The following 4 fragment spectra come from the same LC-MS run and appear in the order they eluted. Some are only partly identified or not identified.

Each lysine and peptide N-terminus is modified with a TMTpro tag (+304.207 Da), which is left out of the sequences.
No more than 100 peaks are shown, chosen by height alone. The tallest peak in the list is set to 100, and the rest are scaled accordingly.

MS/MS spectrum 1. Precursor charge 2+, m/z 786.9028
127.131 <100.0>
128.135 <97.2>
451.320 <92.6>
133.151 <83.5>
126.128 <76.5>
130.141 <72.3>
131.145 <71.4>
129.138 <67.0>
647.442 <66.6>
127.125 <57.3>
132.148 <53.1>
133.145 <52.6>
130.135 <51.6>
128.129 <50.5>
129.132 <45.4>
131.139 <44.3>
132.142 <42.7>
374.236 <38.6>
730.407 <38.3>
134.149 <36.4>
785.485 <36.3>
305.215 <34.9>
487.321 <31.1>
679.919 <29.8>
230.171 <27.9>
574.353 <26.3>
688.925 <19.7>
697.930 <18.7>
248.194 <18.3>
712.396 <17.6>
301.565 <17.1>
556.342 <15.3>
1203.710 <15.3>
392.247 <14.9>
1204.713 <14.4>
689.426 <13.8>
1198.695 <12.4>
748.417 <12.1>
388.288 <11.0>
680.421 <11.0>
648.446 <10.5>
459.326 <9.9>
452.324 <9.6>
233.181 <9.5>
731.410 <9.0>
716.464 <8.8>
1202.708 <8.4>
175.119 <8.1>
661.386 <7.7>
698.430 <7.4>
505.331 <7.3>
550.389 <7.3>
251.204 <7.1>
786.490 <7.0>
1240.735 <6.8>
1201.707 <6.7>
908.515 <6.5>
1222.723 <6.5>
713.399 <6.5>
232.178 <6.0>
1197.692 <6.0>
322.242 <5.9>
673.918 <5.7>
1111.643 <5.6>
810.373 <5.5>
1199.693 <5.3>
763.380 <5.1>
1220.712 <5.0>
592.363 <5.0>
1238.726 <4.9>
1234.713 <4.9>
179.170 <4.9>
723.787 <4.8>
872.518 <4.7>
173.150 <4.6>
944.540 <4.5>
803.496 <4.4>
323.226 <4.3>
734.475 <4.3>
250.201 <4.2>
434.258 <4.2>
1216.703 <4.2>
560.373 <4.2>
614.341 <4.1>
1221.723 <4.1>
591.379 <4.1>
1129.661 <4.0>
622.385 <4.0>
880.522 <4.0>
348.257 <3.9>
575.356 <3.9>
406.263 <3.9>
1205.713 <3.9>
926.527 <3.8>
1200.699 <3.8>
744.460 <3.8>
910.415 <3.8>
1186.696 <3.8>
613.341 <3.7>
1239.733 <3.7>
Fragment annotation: y1 +K at 451.320 | y2 +V at 550.389 | y3 +P at 647.442 | b1 +S at 392.247 | b2 +L at 505.331 | y4-H3PO4 at 716.464 | y5-H3PO4 at 803.496 | b2-H2O at 487.321 | b3-H3PO4 at 574.353 | b4-H3PO4 at 661.386 | tag ion at 305.215 | reporter at 126.128 | reporter at 127.125 | reporter at 127.131 | reporter at 128.129 | reporter at 128.135 | reporter at 129.132 | reporter at 129.138 | reporter at 130.135 | reporter at 130.141 | reporter at 131.139 | reporter at 131.145 | reporter at 132.142 | reporter at 132.148 | reporter at 133.145 | reporter at 133.151 | reporter at 134.149 | y1 13C at 452.324 | b3-H3PO4 13C at 575.356 | y3 13C at 648.446
Possible peptides:
  SLS(ph)SS(ph)PVK, 75%
  SLSS(ph)S(ph)PVK, 15%
  SLS(ph)S(ph)SPVK, 5%
The fragments leave the site open.

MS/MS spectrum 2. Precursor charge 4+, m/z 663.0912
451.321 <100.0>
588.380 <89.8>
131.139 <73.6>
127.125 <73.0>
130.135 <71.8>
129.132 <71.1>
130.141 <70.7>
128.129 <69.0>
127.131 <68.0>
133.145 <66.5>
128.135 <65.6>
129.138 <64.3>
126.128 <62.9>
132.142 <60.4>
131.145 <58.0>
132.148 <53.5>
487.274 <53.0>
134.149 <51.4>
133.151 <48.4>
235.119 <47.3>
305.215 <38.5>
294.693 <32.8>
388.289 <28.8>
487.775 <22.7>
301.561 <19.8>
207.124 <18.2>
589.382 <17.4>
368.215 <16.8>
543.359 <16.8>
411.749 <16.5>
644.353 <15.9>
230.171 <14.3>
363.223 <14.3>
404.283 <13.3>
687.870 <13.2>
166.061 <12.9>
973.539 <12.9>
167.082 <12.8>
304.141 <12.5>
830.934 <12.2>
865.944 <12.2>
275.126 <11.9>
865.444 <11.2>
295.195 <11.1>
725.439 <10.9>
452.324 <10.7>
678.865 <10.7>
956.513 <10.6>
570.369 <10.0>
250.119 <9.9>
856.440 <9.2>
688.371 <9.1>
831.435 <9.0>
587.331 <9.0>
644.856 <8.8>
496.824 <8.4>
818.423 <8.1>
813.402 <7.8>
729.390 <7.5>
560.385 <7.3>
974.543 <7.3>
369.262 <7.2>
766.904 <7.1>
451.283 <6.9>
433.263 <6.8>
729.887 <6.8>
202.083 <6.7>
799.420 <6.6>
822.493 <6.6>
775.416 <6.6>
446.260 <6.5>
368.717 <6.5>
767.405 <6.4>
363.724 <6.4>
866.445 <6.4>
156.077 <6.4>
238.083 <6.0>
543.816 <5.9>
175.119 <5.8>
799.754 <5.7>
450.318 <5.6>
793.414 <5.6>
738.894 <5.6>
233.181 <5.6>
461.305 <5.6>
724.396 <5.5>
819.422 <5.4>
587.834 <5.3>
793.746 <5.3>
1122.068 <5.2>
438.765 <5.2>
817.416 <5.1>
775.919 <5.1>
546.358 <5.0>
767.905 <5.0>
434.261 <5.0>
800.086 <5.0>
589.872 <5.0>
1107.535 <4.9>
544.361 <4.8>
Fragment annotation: y1 +K at 451.321 | y2 +H at 588.380 | y2²⁺ at 294.693 | y3 +H at 725.439 | y3²⁺ at 363.223 | y4 +P at 822.493 | y4²⁺ at 411.749 | b1 +V at 404.283 | b2 +R at 560.385 | b6 at 973.539 | b6²⁺ at 487.274 | b7²⁺ +L at 543.816 | b8²⁺ +S at 587.331 | b9²⁺ +N at 644.353 | b10²⁺ +S at 687.870 | b12²⁺ +TG at 766.904 | b13²⁺ +Q at 830.934 | y2-H2O at 570.369 | y5-H3PO4²⁺ at 446.260 | b2-NH3 at 543.359 | b6-NH3 at 956.513 | b10-H2O²⁺ at 678.865 | b11-H2O²⁺ at 729.390 | b14-H3PO4²⁺ at 865.444 | NS internal at 202.083 | PH-CO internal at 207.124 | PH internal at 235.119 | HH internal at 275.126 | tag ion at 305.215 | reporter at 126.128 | reporter at 127.125 | reporter at 127.131 | reporter at 128.129 | reporter at 128.135 | reporter at 129.132 | reporter at 129.138 | reporter at 130.135 | reporter at 130.141 | reporter at 131.139 | reporter at 131.145 | reporter at 132.142 | reporter at 132.148 | reporter at 133.145 | reporter at 133.151 | reporter at 134.149 | y2²⁺ 13C at 295.195 | y3²⁺ 13C at 363.724 | y1 13C at 452.324 | b6²⁺ 13C at 487.775 | b2-NH3 13C at 544.361 | b8²⁺ 13C at 587.834 | y2 13C at 589.382 | b9²⁺ 13C at 644.856 | b10²⁺ 13C at 688.371 | b11-H2O²⁺ 13C at 729.887 | b12²⁺ 13C at 767.405 | b12²⁺ 13C2 at 767.905 | b13²⁺ 13C at 831.435 | b14-H3PO4²⁺ 13C at 865.944 | b14-H3PO4²⁺ 13C2 at 866.445 | b6 13C at 974.543
Possible peptides:
  VRPNSDLSNSTGQS(ph)PHHK, 99%
Matched intensity: 85%

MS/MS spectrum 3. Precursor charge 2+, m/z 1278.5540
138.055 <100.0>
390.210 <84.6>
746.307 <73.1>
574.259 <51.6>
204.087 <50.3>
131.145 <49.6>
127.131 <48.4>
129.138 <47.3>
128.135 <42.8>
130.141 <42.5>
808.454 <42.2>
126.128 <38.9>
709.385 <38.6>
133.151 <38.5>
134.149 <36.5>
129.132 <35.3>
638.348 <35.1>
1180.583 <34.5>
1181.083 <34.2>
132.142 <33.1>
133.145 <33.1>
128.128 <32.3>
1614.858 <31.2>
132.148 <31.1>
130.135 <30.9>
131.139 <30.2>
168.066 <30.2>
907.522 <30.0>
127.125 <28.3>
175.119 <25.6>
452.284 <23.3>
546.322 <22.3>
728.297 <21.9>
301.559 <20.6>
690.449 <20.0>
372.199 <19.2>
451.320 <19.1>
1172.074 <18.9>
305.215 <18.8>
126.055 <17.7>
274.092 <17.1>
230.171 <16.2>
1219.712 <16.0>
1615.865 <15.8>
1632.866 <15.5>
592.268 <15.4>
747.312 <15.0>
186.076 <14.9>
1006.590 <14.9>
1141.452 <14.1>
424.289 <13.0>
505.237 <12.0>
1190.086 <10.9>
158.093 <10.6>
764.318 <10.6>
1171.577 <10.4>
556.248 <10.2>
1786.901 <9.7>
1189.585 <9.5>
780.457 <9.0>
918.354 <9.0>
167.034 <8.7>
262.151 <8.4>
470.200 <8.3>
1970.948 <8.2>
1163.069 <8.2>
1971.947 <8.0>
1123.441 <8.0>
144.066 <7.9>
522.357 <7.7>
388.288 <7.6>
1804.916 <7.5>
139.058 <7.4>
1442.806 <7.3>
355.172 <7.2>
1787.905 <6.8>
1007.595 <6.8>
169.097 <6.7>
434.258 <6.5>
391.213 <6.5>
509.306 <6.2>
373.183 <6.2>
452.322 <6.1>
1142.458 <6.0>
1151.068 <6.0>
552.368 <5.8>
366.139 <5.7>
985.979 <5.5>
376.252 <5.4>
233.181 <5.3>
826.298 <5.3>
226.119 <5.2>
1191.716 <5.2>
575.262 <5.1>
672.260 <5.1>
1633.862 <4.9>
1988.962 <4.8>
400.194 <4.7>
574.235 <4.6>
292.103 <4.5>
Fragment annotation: y1 +R at 175.119 | y2 +S at 262.151 | y3 +Q at 390.210 | y4 +D at 505.237 | b1 +F at 452.284 | b2 +G at 509.306 | b3 +E at 638.348 | b4 +A at 709.385 | b5 +V at 808.454 | b6 +V at 907.522 | b7 +V at 1006.590 | b9 +GR at 1219.712 | y1-NH3 at 158.093 | y3-H2O at 372.199 | y3-NH3 at 373.183 | y5-H3PO4 at 574.259 | y7-H3PO4 at 746.307 | y9-H3PO4 at 918.354 | b12-H3PO4 at 1442.806 | b14-H3PO4 at 1614.858 | b16-H3PO4 at 1786.901 | a1 at 424.289 | a5 at 780.457 | a9 at 1191.716 | tag ion at 305.215 | reporter at 126.128 | reporter at 127.125 | reporter at 127.131 | reporter at 128.128 | reporter at 128.135 | reporter at 129.132 | reporter at 129.138 | reporter at 130.135 | reporter at 130.141 | reporter at 131.139 | reporter at 131.145 | reporter at 132.142 | reporter at 132.148 | reporter at 133.145 | reporter at 133.151 | reporter at 134.149 | y3 13C at 391.213 | y5-H3PO4 13C at 575.262 | y7-H3PO4 13C at 747.312 | b7 13C at 1007.595 | b14-H3PO4 13C at 1615.865 | b16-H3PO4 13C at 1787.905
Possible peptides:
  FGEAVVVGRPGS(ph)GDGDS(ph)DQSR, 99%
Matched intensity: 63%

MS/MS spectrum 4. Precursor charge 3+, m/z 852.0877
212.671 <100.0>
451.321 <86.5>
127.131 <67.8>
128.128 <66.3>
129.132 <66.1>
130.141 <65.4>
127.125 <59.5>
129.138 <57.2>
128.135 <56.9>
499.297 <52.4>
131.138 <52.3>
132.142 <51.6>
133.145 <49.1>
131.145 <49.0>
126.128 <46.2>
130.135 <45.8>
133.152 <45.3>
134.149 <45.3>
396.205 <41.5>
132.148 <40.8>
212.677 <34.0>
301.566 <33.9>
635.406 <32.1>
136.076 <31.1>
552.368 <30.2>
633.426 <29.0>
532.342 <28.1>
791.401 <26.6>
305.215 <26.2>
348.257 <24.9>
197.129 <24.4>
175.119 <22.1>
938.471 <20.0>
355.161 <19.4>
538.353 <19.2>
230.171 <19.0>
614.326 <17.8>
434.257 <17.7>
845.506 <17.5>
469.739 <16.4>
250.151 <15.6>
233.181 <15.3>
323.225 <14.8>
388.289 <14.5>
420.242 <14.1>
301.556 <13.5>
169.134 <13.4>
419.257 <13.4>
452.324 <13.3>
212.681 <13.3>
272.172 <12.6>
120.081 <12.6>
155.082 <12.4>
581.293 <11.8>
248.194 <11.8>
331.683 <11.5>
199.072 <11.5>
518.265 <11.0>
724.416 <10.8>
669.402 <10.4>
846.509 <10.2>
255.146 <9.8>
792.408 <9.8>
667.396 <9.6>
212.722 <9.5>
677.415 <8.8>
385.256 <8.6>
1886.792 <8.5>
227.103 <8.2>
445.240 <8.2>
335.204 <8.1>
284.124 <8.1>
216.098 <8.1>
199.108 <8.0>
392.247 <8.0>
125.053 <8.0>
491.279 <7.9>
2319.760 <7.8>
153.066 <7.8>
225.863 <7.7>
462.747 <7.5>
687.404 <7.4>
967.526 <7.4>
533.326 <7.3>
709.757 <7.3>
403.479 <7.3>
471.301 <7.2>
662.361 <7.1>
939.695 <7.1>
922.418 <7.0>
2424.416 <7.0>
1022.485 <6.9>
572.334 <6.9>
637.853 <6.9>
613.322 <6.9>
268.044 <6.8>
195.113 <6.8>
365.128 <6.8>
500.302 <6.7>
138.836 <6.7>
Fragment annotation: y1 +K at 451.321 | y2 +T at 552.368 | y3 +D at 667.396 | y4 +G at 724.416 | b2 +GH at 499.297 | b2²⁺ at 250.151 | b3 +Y at 662.361 | b3²⁺ at 331.683 | b4 +E at 791.401 | b4²⁺ at 396.205 | b5 +F at 938.471 | b5²⁺ at 469.739 | b6²⁺ +P at 518.265 | a2 at 471.301 | imm. F at 120.081 | imm. Y at 136.076 | tag ion at 305.215 | reporter at 126.128 | reporter at 127.125 | reporter at 127.131 | reporter at 128.128 | reporter at 128.135 | reporter at 129.132 | reporter at 129.138 | reporter at 130.135 | reporter at 130.141 | reporter at 131.138 | reporter at 131.145 | reporter at 132.142 | reporter at 132.148 | reporter at 133.145 | reporter at 133.152 | reporter at 134.149 | y1 13C at 452.324 | b2 13C at 500.302 | b4 13C at 792.408
Possible peptides:
  GHYEFPVVDDLSS(ph)GDTK, 50%
  GHYEFPVVDDLS(ph)SGDTK, 45%
The fragments leave the site open.

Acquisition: Source organism: Mus musculus. Protease: trypsin. Spectra were recorded on Q Exactive HF using HCD fragmentation.